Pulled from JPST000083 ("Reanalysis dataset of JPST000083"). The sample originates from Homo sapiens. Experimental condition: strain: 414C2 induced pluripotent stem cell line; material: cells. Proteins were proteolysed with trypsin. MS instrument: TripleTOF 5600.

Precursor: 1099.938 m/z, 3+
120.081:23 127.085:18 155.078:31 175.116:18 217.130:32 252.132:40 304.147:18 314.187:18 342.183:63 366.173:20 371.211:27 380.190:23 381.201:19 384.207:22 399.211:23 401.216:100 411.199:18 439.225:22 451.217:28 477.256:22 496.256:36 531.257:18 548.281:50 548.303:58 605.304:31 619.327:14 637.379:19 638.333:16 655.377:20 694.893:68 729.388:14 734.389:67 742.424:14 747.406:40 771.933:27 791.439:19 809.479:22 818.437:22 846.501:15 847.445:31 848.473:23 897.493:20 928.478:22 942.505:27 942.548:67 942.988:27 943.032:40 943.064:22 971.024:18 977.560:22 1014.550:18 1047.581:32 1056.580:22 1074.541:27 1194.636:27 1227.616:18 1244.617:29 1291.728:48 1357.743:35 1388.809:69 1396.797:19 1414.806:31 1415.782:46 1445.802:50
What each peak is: 175.116 is y(1)+, 401.216 is y(3)+, 548.281 is y(4)+, 734.389 is y(6)+, 1047.581 is y(9)+, 1194.636 is y(10)+, 1291.728 is y(11)+, 694.893 is y(12)++, 1445.802 is y(13)+, 771.933 is y(14)++, 942.505 is y(17)++, 971.024 is y(18)++, 252.132 is b(3)+, 605.304 is b(8)+, 1074.541 is b(13)+, 1244.617 is b(15)+, 1357.743 is b(16)+, 531.257 is y(4)-NH3+, 942.548 is y(8)-H2O+, 928.478 is b(12)-H2O+, 1227.616 is b(15)-NH3+, 127.085 is a(2)+, 342.183 is PPF internal, 496.256 is PPFPG internal, 120.081 is immonium F
First choice: GPPGPGAAAAAQQLGLGPPFPGPPFSILSVFPER
Est. probability: 0.90
Monoisotopic mass: 3296.7346 Da
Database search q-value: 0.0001
Taxon: Homo sapiens
Residues the ladder does not order: G1-P3, G4-A8, A9-Q13, L14-G15, P18-F20, S26-L28, S29-V30, P32-E33